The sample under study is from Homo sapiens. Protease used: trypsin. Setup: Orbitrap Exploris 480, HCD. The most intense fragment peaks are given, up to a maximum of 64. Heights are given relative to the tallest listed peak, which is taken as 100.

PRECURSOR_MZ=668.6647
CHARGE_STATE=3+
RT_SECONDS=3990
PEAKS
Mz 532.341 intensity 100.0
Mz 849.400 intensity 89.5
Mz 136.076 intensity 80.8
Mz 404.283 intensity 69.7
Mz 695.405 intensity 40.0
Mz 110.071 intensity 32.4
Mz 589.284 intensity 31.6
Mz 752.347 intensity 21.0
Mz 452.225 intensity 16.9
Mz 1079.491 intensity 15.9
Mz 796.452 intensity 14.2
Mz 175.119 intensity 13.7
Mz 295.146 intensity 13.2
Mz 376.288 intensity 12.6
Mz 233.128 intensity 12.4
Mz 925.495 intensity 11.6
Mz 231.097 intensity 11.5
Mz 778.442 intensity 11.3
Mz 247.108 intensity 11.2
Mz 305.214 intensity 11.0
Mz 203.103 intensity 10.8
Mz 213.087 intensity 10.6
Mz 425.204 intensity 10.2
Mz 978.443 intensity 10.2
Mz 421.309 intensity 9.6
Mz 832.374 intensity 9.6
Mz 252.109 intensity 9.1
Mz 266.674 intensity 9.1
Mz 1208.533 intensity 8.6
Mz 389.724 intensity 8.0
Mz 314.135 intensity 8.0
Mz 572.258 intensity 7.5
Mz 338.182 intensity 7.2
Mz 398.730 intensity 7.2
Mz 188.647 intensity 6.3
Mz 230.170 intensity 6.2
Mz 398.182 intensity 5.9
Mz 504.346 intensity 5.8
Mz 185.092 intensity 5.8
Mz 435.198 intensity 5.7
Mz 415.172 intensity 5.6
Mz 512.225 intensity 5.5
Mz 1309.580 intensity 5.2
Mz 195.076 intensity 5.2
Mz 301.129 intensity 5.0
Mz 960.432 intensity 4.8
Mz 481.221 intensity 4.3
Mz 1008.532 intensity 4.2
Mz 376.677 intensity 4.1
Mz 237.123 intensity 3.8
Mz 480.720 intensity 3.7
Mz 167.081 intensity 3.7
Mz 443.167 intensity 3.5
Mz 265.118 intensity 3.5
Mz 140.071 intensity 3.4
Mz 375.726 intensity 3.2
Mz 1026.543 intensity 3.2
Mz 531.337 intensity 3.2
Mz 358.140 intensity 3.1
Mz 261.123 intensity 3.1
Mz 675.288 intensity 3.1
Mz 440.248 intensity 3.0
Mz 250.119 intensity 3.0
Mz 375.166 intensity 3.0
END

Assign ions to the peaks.
- y1 +R, 175.12
- y2 +Y, 338.18
- y3 +N, 452.23
- y4 +H, 589.28
- y4++, 295.15
- y5 +Y, 752.35
- y5++, 376.68
- y6 +P, 849.40
- y6++, 425.20
- y7 +E, 978.44
- y8 +T, 1079.49
- y9 +E, 1208.53
- y10 +T, 1309.58
- b1 +[+304.2071]-V, 404.28
- b2 +Q, 532.34
- b3 +Y, 695.41
- b4 +T, 796.45
- b5 +E, 925.50
- b6 +T, 1026.54
- y3-NH3, 435.20
- y4-NH3, 572.26
- y6-NH3, 832.37
- y7-H2O, 960.43
- y7-H2O++, 480.72
- b4-H2O, 778.44
- b6-H2O, 1008.53
- a1, 376.29
- a2, 504.35
- internal-TE-CO, 203.10
- internal-TE-H2O, 213.09
- internal-TE, 231.10
- internal-PY-CO, 233.13
- internal-YT-CO, 237.12
- internal-YT-H2O, 247.11
- internal-HN, 252.11
- internal-PY, 261.12
- internal-YT, 265.12
- internal-YH, 301.13
- internal-PYH, 398.18
- internal-YHN, 415.17
- internal-PYHN, 512.23
- internal-PYHNY, 675.29
- immonium H, 110.07
- immonium Y, 136.08
- intact tag, 305.21
- y7-H2O++ iso1, 481.22

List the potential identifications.
- [+304.2071]-VQYTETEPYHNYR (0.99)

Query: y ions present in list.
y1, y2, y3, y4, y5, y6, y7, y8, y9 and y10.

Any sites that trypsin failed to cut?
Missed cleavages: none.